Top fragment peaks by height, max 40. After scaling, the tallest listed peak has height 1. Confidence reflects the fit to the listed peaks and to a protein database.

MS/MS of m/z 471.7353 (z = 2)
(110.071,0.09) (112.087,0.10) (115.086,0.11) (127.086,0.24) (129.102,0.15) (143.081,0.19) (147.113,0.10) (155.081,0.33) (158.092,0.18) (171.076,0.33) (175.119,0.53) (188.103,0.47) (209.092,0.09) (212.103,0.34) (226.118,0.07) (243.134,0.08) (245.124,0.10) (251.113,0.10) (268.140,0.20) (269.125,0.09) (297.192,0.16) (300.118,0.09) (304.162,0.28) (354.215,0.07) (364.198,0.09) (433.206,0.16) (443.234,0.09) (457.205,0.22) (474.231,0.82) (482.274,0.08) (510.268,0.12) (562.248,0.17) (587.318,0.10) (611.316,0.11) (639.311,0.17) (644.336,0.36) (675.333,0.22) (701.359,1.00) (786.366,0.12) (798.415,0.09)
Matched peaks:
y1: 175.119
y2: 304.162
y3: 433.206
y4: 562.248
y5: 675.333
b2: 268.140
b4: 510.268
b5: 639.311
y1-NH3: 158.092
b2-NH3: 251.113
b3-NH3: 364.198
a4: 482.274
a5: 611.316
Imm-R-NH3: 112.087
Best match: (-17.03)-QRLEEER (very strong, 99%)
Modifications: cyclisation to pyroglutamate on the N-terminus; Chemical formula: C38H63N13O15; Theoretical neutral mass: 941.4567 Da; Intensity explained: 30%; Observed mass: 941.456 Da; Stretches of unproven order: Q1-R2

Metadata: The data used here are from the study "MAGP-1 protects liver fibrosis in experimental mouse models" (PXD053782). Organism of origin: Mus musculus. Recorded for this sample: material: liver extracellular matrix scaffold; genotype: wild type (Mfap2+/+ littermate); treatment: carbon tetrachloride (CCl4) injection; time: 8 weeks of CCl4; extract: decellularized insoluble matrix, in-solution digest. The proteins were cleaved with trypsin. Instrument and fragmentation method: LTQ Orbitrap Elite, HCD.